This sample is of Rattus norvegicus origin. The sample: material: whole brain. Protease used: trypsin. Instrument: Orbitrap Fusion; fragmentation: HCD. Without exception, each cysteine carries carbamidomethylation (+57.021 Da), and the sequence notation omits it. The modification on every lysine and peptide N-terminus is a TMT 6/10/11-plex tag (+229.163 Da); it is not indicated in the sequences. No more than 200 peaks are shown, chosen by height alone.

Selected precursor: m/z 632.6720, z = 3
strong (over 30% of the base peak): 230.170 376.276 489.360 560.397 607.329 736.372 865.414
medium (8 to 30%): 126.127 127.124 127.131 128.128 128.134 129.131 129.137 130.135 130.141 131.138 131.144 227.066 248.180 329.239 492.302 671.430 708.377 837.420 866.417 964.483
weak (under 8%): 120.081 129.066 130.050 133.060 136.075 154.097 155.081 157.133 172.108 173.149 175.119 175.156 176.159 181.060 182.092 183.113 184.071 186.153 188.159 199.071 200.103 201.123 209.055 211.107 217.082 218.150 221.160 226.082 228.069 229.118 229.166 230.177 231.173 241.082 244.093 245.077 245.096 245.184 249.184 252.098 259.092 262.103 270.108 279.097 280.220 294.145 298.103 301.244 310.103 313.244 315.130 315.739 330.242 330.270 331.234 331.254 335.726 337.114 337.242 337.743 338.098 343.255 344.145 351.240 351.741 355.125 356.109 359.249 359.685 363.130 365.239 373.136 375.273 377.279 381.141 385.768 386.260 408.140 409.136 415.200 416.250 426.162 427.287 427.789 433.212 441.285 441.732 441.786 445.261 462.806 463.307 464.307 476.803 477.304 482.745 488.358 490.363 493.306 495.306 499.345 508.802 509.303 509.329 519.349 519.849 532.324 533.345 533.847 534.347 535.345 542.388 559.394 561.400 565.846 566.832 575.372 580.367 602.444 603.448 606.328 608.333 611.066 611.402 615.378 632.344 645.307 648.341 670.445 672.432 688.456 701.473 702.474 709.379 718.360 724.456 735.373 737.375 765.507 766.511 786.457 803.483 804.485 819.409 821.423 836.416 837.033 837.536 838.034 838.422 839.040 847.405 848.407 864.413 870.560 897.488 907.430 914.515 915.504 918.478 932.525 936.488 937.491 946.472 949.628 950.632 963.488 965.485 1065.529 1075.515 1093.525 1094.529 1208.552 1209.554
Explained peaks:
mz,ion
376.28,y1
489.36,y2
245.18,y2^2
560.40,y3
688.46,y4
803.48,y5
932.53,y6
329.24,b1
492.30,b2
607.33,b3
736.37,b4
865.41,b5
964.48,b6
1093.53,b7
1208.55,b8
359.25,y1-NH3
542.39,y3-H2O
670.45,y4-H2O
671.43,y4-NH3
786.46,y5-NH3
914.52,y6-H2O
915.50,y6-NH3
718.36,b4-H2O
847.41,b5-H2O
946.47,b6-H2O
1075.52,b7-H2O
301.24,a1
708.38,a4
837.42,a5
936.49,a6
1065.53,a7
172.11,internal-QA-CO
200.10,internal-QA
201.12,internal-EV-CO
211.11,internal-EV-H2O
217.08,internal-DE-CO
227.07,internal-DE-H2O
229.12,internal-EV
241.08,internal-EE-H2O
244.09,internal-DQ
245.08,internal-DE
259.09,internal-EE
279.10,internal-YD
315.13,internal-DQA
344.15,internal-VED
355.13,internal-EDQ-H2O
373.14,internal-EDQ
408.14,internal-YDE
136.08,Imm-Y
230.17,tag ion
126.13,reporter ion
127.12,reporter ion
127.13,reporter ion
128.13,reporter ion
128.13,reporter ion
129.13,reporter ion
129.14,reporter ion
130.14,reporter ion
130.14,reporter ion
131.14,reporter ion
131.14,reporter ion
228.07,internal-DE-H2O iso1
231.17,tag ion iso1
245.10,internal-DQ iso1
330.24,b1 iso1
377.28,y1 iso1
490.36,y2 iso1
493.31,b2 iso1
561.40,y3 iso1
608.33,b3 iso1
672.43,y4-NH3 iso1
709.38,a4 iso1
737.38,b4 iso1
804.49,y5 iso1
838.42,a5 iso1
848.41,b5-H2O iso1
866.42,b5 iso1
937.49,a6 iso1
965.49,b6 iso1
1094.53,b7 iso1
1209.55,b8 iso1
Possible identities:
* VYDEEVEDQALK | 99%
PTMs: only the fixed ones
Formula: C78[13C]8H136N16[15N]2O29
Error: +0.6 ppm
Intensity explained: 83%
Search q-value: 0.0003
Observed mass: 1894.994 Da
Order taken from the database: none